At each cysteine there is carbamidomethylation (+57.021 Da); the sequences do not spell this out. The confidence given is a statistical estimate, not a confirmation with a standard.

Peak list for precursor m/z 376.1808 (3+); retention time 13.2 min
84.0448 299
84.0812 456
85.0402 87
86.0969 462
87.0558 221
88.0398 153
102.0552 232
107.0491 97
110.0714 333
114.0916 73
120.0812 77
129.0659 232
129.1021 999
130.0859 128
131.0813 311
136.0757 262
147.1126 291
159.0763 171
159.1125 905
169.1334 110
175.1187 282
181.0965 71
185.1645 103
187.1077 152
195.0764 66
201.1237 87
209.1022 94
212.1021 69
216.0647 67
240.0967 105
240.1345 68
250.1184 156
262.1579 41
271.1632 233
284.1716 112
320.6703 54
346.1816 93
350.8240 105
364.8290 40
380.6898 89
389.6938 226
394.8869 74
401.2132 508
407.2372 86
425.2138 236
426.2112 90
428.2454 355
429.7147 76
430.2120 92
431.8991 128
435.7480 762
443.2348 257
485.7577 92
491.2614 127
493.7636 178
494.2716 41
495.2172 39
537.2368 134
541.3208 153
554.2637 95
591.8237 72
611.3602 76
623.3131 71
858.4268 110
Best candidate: NYAHDLEHK
Confidence: very high, 98%
Mods: none
Formula: C49H71N15O16
Monoisotopic mass: 1125.5203 Da
Matched intensity: 40%
Interpreted peaks: 129.10 y1-H2O, 86.10 L/I immonium, 84.08 K-NH3 immonium, 110.07 H immonium, 84.04 E-H2O immonium, 147.11 y1, 136.08 Y immonium, 425.21 y7(2+), 102.06 E immonium, 389.69 y6(2+), 87.06 a1, 250.12 a2, 88.04 D immonium, 130.09 y1-NH3, 284.17 y2, 380.69 y6-H2O(2+), 623.31 y5-H2O, 495.22 internal-HDLE

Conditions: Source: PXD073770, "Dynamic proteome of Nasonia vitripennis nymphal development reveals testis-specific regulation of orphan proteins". This one is from Nasonia vitripennis. enzyme=trypsin. The measurements were made on Q Exactive HF.